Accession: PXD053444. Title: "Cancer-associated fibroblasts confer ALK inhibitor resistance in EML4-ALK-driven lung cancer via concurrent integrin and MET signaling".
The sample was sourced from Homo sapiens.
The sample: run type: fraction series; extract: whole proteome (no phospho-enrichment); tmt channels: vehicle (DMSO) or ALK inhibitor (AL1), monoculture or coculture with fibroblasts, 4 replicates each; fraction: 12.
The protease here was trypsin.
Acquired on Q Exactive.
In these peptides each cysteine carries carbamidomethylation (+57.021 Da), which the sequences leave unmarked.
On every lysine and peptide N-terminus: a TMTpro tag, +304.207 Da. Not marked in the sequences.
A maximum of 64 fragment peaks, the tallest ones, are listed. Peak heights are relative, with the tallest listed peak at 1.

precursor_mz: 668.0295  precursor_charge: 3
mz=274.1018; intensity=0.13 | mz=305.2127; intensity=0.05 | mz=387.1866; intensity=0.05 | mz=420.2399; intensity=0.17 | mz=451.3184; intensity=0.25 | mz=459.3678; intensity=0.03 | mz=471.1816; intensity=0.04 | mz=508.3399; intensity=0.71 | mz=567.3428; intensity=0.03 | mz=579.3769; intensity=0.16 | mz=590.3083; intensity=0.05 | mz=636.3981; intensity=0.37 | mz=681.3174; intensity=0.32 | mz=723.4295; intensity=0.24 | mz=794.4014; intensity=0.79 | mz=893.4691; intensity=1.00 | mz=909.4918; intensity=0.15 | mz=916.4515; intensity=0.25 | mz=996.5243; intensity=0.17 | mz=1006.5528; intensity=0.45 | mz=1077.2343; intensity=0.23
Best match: DTCIVISGESGAGK
ID confidence: firm, 99%
Modified residues: only the fixed ones | Formula: C72[13C]14H146N18[15N]4O29S | Monoisotopic mass: 2001.0698 Da | Error: -1.6 ppm | Intensity explained: 89% | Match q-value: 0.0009 | Order taken from the database: T2-C3, G8-E9
Fragment matches: 451.3184 (y1), 508.3399 (y2), 579.3769 (y3), 636.3981 (y4), 723.4295 (y5), 909.4918 (y7), 996.5243 (y8), 420.2399 (b1), 681.3174 (b3), 794.4014 (b4), 893.4691 (b5), 1006.5528 (b6), 274.1018 (int. SGE), 387.1866 (int. ISGE), 305.2127 (whole tag)